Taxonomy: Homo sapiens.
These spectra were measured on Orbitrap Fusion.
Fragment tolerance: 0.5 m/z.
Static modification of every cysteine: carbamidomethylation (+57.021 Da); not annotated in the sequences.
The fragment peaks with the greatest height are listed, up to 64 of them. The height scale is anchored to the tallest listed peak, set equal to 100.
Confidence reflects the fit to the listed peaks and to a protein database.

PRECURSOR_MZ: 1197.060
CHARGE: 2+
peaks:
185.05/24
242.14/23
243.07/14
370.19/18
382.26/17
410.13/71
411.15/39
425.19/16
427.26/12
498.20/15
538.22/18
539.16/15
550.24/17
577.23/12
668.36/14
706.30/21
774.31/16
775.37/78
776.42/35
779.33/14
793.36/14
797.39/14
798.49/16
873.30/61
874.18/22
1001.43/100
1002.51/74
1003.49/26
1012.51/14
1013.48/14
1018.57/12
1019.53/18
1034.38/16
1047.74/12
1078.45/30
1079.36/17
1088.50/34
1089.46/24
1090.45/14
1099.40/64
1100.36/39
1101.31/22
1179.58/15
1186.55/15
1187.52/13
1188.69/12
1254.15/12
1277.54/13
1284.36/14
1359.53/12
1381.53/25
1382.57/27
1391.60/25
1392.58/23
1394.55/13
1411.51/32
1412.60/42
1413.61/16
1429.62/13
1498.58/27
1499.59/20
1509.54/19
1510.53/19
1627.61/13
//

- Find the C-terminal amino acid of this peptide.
  R = arginine.

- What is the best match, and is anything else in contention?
  1) LQQGAGLESPQGQPEPGAAS[Phospho]PQR[Label:13C(6)15N(4)] (0.99)

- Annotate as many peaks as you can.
  185.05	y1
410.13	y3
577.23	y4
873.30	y8
1099.40	y10
1284.36	y12
1412.60	y13
1509.54	y14
1012.51	y20++
242.14	b2
370.19	b3
427.26	b4
498.20	b5
668.36	b7
797.39	b8
1391.60	b14
550.24	y5-H3PO4
775.37	y8-H3PO4
1001.43	y10-H3PO4
1186.55	y12-H3PO4
1394.55	y13-H2O
1411.51	y14-H3PO4
706.30	y14-H3PO4++
1498.58	y15-H3PO4
1627.61	y16-H3PO4
538.22	b6-NH3
779.33	b8-H2O
1277.54	b13-NH3
776.42	y8-H3PO4 iso1
874.18	y8 iso1
1002.51	y10-H3PO4 iso1
1100.36	y10 iso1
1187.52	y12-H3PO4 iso1
1392.58	b14 iso1
1413.61	y13 iso1
1499.59	y15-H3PO4 iso1
1510.53	y14 iso1

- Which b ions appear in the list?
  b2, b3, b4, b5, b7, b8 and b14.

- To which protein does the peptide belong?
  Coiled-coil domain-containing protein 86 (CCDC86, Q9H6F5), residues 72 to 94.

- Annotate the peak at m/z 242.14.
  m/z 242.14 represents b2, namely the first 2 residues (LQ), charge 1+.

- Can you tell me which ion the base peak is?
  Assignment for m/z 1001.43: y10-H3PO4, i.e. the last 10 residues (PEPGAASPQR), charge 1+ after loss of phosphoric acid.